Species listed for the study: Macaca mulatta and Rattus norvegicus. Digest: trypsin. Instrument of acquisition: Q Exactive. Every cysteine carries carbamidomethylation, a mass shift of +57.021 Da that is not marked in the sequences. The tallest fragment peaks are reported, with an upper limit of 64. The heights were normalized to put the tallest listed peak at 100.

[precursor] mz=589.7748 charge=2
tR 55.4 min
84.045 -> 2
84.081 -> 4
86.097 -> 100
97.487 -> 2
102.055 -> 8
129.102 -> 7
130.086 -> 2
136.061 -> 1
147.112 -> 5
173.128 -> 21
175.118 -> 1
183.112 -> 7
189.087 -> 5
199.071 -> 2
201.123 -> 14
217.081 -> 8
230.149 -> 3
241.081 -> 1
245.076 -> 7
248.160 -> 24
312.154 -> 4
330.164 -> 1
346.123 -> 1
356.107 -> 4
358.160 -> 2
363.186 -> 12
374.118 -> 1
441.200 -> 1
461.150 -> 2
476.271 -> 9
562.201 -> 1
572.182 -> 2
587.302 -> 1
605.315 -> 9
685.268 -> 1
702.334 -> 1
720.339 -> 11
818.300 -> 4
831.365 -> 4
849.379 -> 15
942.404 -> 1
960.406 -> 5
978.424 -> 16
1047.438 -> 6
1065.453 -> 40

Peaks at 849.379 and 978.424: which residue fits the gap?
A difference of 129.045 is observed; it matches glutamate (E), residue mass 129.043.

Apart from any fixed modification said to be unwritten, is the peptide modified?
No, there is none to report.

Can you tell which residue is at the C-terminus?
Lysine, written K.

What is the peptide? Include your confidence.
ISEEDELDTK
How sure: 99%
Lower-ranked matches: none in contention

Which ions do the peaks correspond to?
84.05 (E-H2O immonium); 84.08 (K-NH3 immonium); 86.10 (L/I immonium); 102.06 (E immonium); 129.10 (y1-H2O); 130.09 (y1-NH3); 147.11 (y1); 173.13 (a2); 183.11 (b2-H2O); 189.09 (SE-CO internal); 199.07 (SE-H2O internal); 201.12 (b2); 217.08 (SE internal); 230.15 (y2-H2O); 245.08 (ED internal); 248.16 (y2); 312.15 (b3-H2O); 330.16 (b3); 346.12 (SEE internal); 356.11 (EED-H2O internal); 358.16 (DEL internal); 363.19 (y3); 374.12 (EED internal); 441.20 (b4-H2O); 461.15 (SEED internal); 476.27 (y4); 587.30 (y5-H2O); 605.32 (y5); 685.27 (b6-H2O); 702.33 (y6-H2O); 720.34 (y6); 831.37 (y7-H2O); 849.38 (y7); 960.41 (y8-H2O); 978.42 (y8); 1047.44 (y9-H2O); 1065.45 (y9)

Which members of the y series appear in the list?
y1, y2, y3, y4, y5, y6, y7, y8 and y9.

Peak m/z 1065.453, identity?
Peak m/z 1065.453 -> y9: the last 9 residues (SEEDELDTK), charge 1+.

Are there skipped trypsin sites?
None were missed.

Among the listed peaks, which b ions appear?
b2 and b3.